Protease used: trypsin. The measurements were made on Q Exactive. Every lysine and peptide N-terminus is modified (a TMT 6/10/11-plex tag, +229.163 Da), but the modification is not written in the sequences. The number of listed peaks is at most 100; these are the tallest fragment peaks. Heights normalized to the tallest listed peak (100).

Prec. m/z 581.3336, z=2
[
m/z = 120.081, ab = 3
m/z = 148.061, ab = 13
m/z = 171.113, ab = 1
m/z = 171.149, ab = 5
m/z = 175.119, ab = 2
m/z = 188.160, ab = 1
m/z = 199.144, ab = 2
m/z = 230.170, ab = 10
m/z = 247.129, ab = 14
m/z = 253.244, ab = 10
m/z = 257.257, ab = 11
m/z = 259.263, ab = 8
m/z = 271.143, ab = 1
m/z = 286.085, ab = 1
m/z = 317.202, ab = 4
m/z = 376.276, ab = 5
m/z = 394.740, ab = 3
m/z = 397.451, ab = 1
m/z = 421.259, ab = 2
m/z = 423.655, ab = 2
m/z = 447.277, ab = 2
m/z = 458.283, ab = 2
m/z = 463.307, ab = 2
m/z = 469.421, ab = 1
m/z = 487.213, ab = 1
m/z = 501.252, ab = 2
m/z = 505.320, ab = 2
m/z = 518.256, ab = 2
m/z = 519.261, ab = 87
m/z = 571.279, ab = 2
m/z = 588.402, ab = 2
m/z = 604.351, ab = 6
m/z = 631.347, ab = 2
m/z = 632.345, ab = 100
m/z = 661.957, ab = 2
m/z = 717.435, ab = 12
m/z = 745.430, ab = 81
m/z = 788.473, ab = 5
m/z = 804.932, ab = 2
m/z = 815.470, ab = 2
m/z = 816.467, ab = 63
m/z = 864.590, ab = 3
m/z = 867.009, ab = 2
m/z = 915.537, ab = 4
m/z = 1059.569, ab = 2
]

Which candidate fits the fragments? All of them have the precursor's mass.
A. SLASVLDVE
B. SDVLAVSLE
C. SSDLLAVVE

C (SSDLLAVVE).

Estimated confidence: 99%
What each peak is:
632.345,b4
519.261,b3
745.430,b5
816.467,b6
247.129,y2
148.061,y1
717.435,a5
230.170,intact tag
604.351,a4
788.473,a6
171.149,int. VV-28
317.202,b1
915.537,b7
199.144,int. VV
501.252,b3-18
171.113,int. AV